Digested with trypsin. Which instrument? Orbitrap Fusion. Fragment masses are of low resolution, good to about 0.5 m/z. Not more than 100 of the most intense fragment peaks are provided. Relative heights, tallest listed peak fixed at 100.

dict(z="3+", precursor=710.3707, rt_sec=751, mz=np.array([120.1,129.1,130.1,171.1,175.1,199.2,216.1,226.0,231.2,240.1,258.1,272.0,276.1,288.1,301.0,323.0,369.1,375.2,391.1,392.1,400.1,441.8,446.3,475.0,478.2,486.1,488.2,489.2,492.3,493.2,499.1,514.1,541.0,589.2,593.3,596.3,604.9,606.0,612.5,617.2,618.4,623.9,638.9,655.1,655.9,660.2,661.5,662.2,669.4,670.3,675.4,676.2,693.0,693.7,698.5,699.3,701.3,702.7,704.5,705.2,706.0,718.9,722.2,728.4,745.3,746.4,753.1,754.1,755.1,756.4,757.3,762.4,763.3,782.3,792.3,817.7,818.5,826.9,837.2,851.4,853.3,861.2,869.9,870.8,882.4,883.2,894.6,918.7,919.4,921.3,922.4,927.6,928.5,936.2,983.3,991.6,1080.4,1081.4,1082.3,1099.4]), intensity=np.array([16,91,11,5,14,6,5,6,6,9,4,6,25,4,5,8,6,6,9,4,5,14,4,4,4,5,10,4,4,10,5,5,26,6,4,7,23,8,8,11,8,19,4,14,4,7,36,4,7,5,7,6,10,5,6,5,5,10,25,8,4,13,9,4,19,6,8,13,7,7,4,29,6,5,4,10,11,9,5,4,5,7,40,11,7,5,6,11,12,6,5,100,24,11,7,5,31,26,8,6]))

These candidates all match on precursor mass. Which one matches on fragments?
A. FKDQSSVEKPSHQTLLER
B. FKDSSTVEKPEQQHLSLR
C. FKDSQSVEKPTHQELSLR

C (FKDSQSVEKPTHQELSLR). In terms of matched b and y ions, the counts are 19 for A, 16 for B and 30 for C.

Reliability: 99%
Fragment assignments: 120.1 [immonium F] | 175.1 [y1] | 258.1 [b2-H2O] | 276.1 [b2] | 288.1 [y2] | 375.2 [y3] | 391.1 [b3] | 441.8 [y7^2] | 478.2 [b4] | 488.2 [y4] | 541.0 [y9^2] | 589.2 [b5-NH3] | 604.9 [y10^2] | 617.2 [y5] | 661.5 [y17^3] | 669.4 [y11^2] | 693.0 [b12^2] | 704.5 [prec-H2O^3] | 718.9 [y12^2] | 745.3 [y6] | 746.4 [y6 isotope] | 762.4 [y13^2] | 792.3 [b7] | 826.9 [y14^2] | 869.9 [y15^2] | 882.4 [y7] | 927.6 [y16^2] | 991.6 [y17^2] | 1080.4 [y9] | 1081.4 [y9 isotope]